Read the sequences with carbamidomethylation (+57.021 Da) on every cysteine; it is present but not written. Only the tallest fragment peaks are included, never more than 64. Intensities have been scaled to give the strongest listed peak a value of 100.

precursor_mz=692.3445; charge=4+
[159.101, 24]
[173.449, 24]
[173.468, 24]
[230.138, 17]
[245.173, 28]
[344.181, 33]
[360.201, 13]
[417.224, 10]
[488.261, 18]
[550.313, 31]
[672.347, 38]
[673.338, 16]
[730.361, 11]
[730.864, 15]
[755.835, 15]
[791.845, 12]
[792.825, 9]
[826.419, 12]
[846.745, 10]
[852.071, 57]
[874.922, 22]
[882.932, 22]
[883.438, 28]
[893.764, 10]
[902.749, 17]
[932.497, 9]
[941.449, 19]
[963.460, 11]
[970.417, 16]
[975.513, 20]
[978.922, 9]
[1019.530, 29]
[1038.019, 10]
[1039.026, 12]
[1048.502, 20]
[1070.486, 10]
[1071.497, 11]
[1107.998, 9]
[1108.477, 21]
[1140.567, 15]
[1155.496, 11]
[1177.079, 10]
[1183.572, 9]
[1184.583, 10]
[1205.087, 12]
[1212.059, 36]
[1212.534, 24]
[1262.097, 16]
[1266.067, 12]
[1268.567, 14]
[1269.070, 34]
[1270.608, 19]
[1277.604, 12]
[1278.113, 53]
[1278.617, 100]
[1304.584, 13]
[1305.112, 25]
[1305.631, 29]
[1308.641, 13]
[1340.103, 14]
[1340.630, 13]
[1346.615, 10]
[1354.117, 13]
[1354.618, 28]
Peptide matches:
* ARDGASPFISSTTEGENFEQTPLRR: 90%
Mods: none | Formula: C117H184N36O42 | Share of listed intensity explained: 26% | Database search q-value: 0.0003 | Observed mass: 2765.349 Da | Residues whose order the peaks leave open: S6-P7, F8-I9, S11-T13, E14-Q20, T21-R24
Fragment matches:
159.101 → z1
730.361 → z12++
874.922 → z15++
1048.502 → z18++
1140.567 → z20++
1262.097 → z23++
893.764 → z24+++
245.173 → c2
360.201 → c3
417.224 → c4
488.261 → c5
672.347 → c7
932.497 → c9
1019.530 → c10
1308.641 → c13
1071.497 → c20++
1305.112 → c24++
730.864 → z12++ isotope

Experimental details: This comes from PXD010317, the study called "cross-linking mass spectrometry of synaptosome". Source organism: Mus musculus. Recorded for this sample: run type: fraction series; strain: C57BL/6; material: cerebellum; extract: synaptosome fraction; treatment: DSSO cross-linking; fraction: SCX fraction 19. The proteins had been digested by trypsin. MS instrument: LTQ Orbitrap Elite | fragmentation: ETD.